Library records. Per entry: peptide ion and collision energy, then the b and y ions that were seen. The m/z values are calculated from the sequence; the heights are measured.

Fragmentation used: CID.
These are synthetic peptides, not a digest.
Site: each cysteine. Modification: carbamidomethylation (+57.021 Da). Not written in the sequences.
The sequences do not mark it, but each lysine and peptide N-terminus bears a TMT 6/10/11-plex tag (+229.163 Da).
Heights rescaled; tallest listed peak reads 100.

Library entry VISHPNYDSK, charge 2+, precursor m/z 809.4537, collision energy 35
{329.239, 19} <b1>,{376.276, 4} <y1>,{442.323, 21} <b2>
{463.308, 54} <y2>,{476.750, 1} <y6 2+>,{529.355, 26} <b3>
{545.280, 2} <y7 2+>,{578.335, 7} <y3>,{588.796, 2} <y8 2+>
{621.819, 1} <b9 2+>,{645.338, 5} <y9 2+>,{666.414, 42} <b4>
{741.398, 6} <y4>,{763.466, 1} <b5>,{855.441, 6} <y5>
{877.509, 2} <b6>,{952.494, 100} <y6>,{1040.573, 3} <b7>
{1089.553, 13} <y7>,{1155.600, 41} <b8>,{1176.585, 21} <y8>
{1242.632, 1} <b9>,{1289.669, 14} <y9>

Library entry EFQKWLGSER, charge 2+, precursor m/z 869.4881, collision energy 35
{304.162, 3} <y2>,{359.213, 27} <b1>,{391.194, 8} <y3>
{448.215, 26} <y4>,{506.281, 13} <b2>,{552.822, 6} <y7 2+>
{561.299, 21} <y5>,{589.342, 35} <b5 2+>,{616.851, 10} <y8 2+>
{634.340, 19} <b3>,{645.884, 44} <b6 2+>,{674.395, 31} <b7 2+>
{690.385, 84} <y9 2+>,{717.911, 22} <b8 2+>,{747.378, 39} <y6>
{782.432, 100} <b9 2+>,{991.598, 34} <b4>,{1104.636, 29} <y7>
{1177.677, 30} <b5>,{1232.695, 13} <y8>,{1290.761, 36} <b6>
{1347.782, 8} <b7>,{1379.763, 66} <y9>,{1434.815, 10} <b8>
{1563.857, 64} <b9>

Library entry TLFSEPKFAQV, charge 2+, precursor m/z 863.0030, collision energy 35
{331.218, 10} <b1>,{444.302, 19} <b2>,{591.370, 22} <b3>
{631.381, 21} <b7 2+>,{678.402, 13} <b4>,{704.916, 38} <b8 2+>
{740.434, 59} <b9 2+>,{804.464, 100} <b10 2+>,{807.445, 56} <b5>
{821.508, 2} <y5>,{904.498, 2} <b6>,{918.561, 69} <y6>
{1047.604, 11} <y7>,{1134.636, 28} <y8>,{1261.756, 2} <b7>
{1281.704, 21} <y9>,{1394.788, 13} <y10>,{1408.824, 1} <b8>
{1479.861, 2} <b9>

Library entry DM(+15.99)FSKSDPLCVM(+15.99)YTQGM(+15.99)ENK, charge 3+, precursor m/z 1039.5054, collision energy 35
{345.197, 4} <b1>,{376.276, 4} <y1>,{490.319, 8} <y2>
{619.361, 4} <y3>,{643.329, 100} <b7 2+>,{748.397, 8} <b9 2+>
{823.418, 16} <y5>,{828.412, 12} <b10 2+>,{877.947, 12} <b11 2+>
{916.433, 8} <y13 2+>,{951.477, 24} <y6>,{1052.524, 12} <y7>
{1083.591, 12} <b5>,{1147.549, 12} <b15 2+>,{1215.588, 12} <y8>
{1285.650, 16} <b7>,{1314.099, 4} <b18 2+>,{1362.623, 4} <y9>
{1831.859, 20} <y13>

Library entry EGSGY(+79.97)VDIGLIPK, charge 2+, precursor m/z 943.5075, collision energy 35
{359.213, 5} <b1>,{376.276, 15} <y1>,{416.234, 2} <b2>
{473.328, 100} <y2>,{503.266, 3} <b3>,{560.288, 3} <b4>
{586.413, 10} <y3>,{692.378, 1} <y10 2+>,{699.497, 5} <y4>
{735.894, 2} <y11 2+>,{756.518, 13} <y5>,{803.317, 5} <b5>
{869.602, 31} <y6>,{902.386, 43} <b6>,{984.629, 5} <y7>
{1017.413, 36} <b7>,{1083.698, 3} <y8>,{1130.497, 10} <b8>
{1187.518, 7} <b9>,{1300.602, 19} <b10>,{1326.727, 1} <y9>
{1383.749, 2} <y10>,{1413.686, 65} <b11>,{1470.781, 1} <y11>
{1510.739, 4} <b12>,{1527.802, 4} <y12>

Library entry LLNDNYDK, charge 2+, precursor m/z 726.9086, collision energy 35
{343.254, 24} <b1>,{376.276, 76} <y1>,{456.338, 18} <b2>
{491.303, 9} <y2>,{570.381, 12} <b3>,{654.366, 9} <y3>
{685.408, 100} <b4>,{768.409, 81} <y4>,{799.451, 10} <b5>
{883.436, 14} <y5>,{962.514, 9} <b6>,{997.479, 30} <y6>
{1077.541, 91} <b7>,{1110.563, 36} <y7>

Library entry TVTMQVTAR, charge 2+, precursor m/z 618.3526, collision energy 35
{175.119, 7} <y1>,{246.156, 4} <y2>,{287.669, 13} <y5 2+>
{331.218, 47} <b1>,{347.204, 9} <y3>,{403.713, 1} <y7 2+>
{430.286, 38} <b2>,{446.272, 12} <y4>,{453.247, 1} <y8 2+>
{531.334, 51} <b3>,{574.331, 34} <y5>,{662.374, 35} <b4>
{705.371, 25} <y6>,{790.433, 100} <b5>,{806.419, 78} <y7>
{889.501, 69} <b6>,{905.487, 82} <y8>,{990.549, 38} <b7>
{1061.586, 43} <b8>

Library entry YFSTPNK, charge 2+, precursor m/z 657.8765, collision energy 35
{376.276, 21} <y1>,{393.234, 38} <b1>,{490.319, 6} <y2>
{540.302, 40} <b2>,{587.371, 100} <y3>,{627.334, 31} <b3>
{688.419, 20} <y4>,{728.382, 45} <b4>,{775.451, 57} <y5>
{825.434, 2} <b5>,{922.520, 43} <y6>,{939.477, 10} <b6>

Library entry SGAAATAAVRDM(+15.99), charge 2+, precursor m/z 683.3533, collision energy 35
{281.080, 2} <y2>,{317.202, 6} <b1>,{374.224, 5} <b2>
{437.181, 2} <y3>,{445.261, 14} <b3>,{516.298, 15} <b4>
{536.250, 2} <y4>,{543.317, 23} <b10 2+>,{587.335, 36} <b5>
{600.830, 100} <b11 2+>,{607.287, 4} <y5>,{688.383, 6} <b6>
{759.420, 10} <b7>,{779.372, 8} <y7>,{830.457, 21} <b8>
{850.409, 10} <y8>,{921.446, 8} <y9>,{929.525, 14} <b9>
{992.483, 3} <y10>,{1049.504, 7} <y11>

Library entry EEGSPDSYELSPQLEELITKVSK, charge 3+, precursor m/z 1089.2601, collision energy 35
{359.213, 8} <b1>,{376.276, 9} <y1>,{460.321, 6} <y4 2+>
{463.308, 23} <y2>,{488.255, 17} <b2>,{510.845, 8} <y5 2+>
{545.277, 9} <b3>,{562.376, 26} <y3>,{567.387, 7} <y6 2+>
{623.929, 14} <y7 2+>,{632.309, 30} <b4>,{688.450, 16} <y8 2+>
{729.362, 1} <b5>,{752.971, 5} <y9 2+>,{809.513, 11} <y10 2+>
{844.389, 78} <b6>,{873.542, 2} <y11 2+>,{919.634, 20} <y4>
{922.069, 100} <y12 2+>,{931.421, 13} <b7>,{965.585, 40} <y13 2+>
{1020.682, 47} <y5>,{1022.127, 36} <y14 2+>,{1094.484, 6} <b8>
{1133.766, 23} <y6>,{1168.180, 12} <y16 2+>,{1211.696, 97} <y17 2+>
{1223.526, 30} <b9>,{1246.850, 15} <y7>,{1269.209, 3} <y18 2+>
{1317.736, 53} <y19 2+>,{1336.611, 36} <b10>,{1352.702, 39} <b20 2+>
{1361.252, 4} <y20 2+>,{1375.892, 15} <y8>,{1389.762, 31} <y21 2+>
{1402.236, 41} <b21 2+>,{1423.643, 58} <b11>,{1445.752, 30} <b22 2+>
{1454.284, 16} <y22 2+>,{1504.935, 16} <y9>,{1520.695, 1} <b12>
{1618.019, 8} <y10>,{1648.754, 6} <b13>,{1746.078, 2} <y11>
{1761.838, 3} <b14>,{1843.130, 21} <y12>,{1890.881, 4} <b15>
{1930.162, 8} <y13>

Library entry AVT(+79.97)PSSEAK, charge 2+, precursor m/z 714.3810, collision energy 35
{301.207, 6} <b1>,{376.276, 6} <y1>,{400.276, 6} <b2>
{447.313, 5} <y2>,{514.747, 15} <y7 2+>,{564.281, 2} <y8 2+>
{576.355, 3} <y3>,{581.290, 5} <b3>,{663.387, 8} <y4>
{678.343, 4} <b4>,{750.419, 2} <y5>,{847.472, 100} <y6>
{981.449, 2} <b7>,{1028.486, 1} <y7>,{1052.486, 2} <b8>

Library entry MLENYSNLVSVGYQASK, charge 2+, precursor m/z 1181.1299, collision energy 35
{361.211, 4} <b1>,{376.276, 9} <y1>,{463.308, 7} <y2>
{474.295, 8} <b2>,{534.345, 12} <y3>,{584.332, 1} <y9 2+>
{603.337, 16} <b3>,{662.403, 10} <y4>,{717.380, 21} <b4>
{741.412, 2} <y12 2+>,{822.943, 2} <y13 2+>,{825.467, 10} <y5>
{879.965, 1} <y14 2+>,{880.444, 18} <b5>,{882.488, 81} <y6>
{944.486, 6} <y15 2+>,{967.476, 11} <b6>,{981.557, 24} <y7>
{1001.028, 3} <y16 2+>,{1068.589, 100} <y8>,{1081.519, 31} <b7>
{1194.603, 39} <b8>,{1280.741, 10} <y10>,{1293.671, 59} <b9>
{1380.703, 11} <b10>,{1394.784, 12} <y11>,{1479.771, 9} <b11>
{1481.816, 18} <y12>,{1536.793, 6} <b12>,{1644.879, 6} <y13>
{1699.856, 5} <b13>,{1758.922, 8} <y14>,{1827.915, 5} <b14>
{1887.965, 4} <y15>,{1898.952, 6} <b15>,{1985.984, 3} <b16>

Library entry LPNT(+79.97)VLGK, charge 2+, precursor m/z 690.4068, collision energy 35
{343.254, 77} <b1>,{376.276, 22} <y1>,{433.297, 34} <y2>
{440.307, 1} <b2>,{470.757, 15} <y6 2+>,{519.283, 10} <y7 2+>
{546.381, 49} <y3>,{554.350, 9} <b3>,{645.450, 100} <y4>
{735.364, 5} <b4>,{826.464, 2} <y5>,{834.432, 4} <b5>
{940.507, 31} <y6>,{947.516, 19} <b6>,{1004.538, 7} <b7>
{1037.559, 74} <y7>

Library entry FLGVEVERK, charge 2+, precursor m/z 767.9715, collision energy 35
{376.276, 83} <y1>,{377.239, 74} <b1>,{380.748, 3} <y4 2+>
{445.269, 1} <y5 2+>,{490.323, 51} <b2>,{494.803, 4} <y6 2+>
{523.314, 9} <y7 2+>,{532.377, 75} <y2>,{547.344, 50} <b3>
{579.856, 35} <y8 2+>,{646.413, 44} <b4>,{661.419, 13} <y3>
{760.488, 45} <y4>,{775.455, 48} <b5>,{874.524, 28} <b6>
{889.530, 34} <y5>,{988.599, 22} <y6>,{1003.566, 80} <b7>
{1045.620, 100} <y7>,{1158.704, 75} <y8>,{1159.667, 75} <b8>